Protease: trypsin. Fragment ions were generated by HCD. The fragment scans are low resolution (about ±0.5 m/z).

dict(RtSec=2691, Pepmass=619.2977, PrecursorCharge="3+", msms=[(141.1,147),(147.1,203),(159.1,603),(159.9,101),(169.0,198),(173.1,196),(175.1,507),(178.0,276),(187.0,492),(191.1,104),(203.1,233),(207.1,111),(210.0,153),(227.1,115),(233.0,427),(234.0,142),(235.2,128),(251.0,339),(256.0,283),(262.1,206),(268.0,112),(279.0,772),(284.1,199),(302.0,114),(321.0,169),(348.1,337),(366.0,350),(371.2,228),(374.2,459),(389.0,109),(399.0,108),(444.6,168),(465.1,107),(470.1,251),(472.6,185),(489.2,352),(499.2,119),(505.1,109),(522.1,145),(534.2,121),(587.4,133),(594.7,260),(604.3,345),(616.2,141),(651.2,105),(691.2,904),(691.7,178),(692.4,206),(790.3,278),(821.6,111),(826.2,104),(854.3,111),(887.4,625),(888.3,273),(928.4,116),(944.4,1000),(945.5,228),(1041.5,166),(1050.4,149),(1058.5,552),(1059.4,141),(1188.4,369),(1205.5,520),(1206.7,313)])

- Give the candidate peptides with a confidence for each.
  1. YDSVSVFNGPVSDDAKR	99%

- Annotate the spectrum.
  - y1, 175.1
- a2, 251.0
- b2, 279.0
- b3-18, 348.1
- b3, 366.0
- y3, 374.2
- y8^2+, 444.6
- b4, 465.1
- y9^2+, 472.6
- y4, 489.2
- b5-18 or b10^2+, 534.2
- y5, 604.3
- b6, 651.2
- y6, 691.2
- y7, 790.3
- y8, 887.4
- y8 isotope, 888.3
- y9, 944.4
- y9 isotope, 945.5
- y10-17, 1041.5
- y10, 1058.5
- y10 isotope, 1059.4
- y11, 1205.5
- y11 isotope, 1206.7

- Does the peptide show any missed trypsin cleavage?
  Missed cleavage count: 1; located after K16.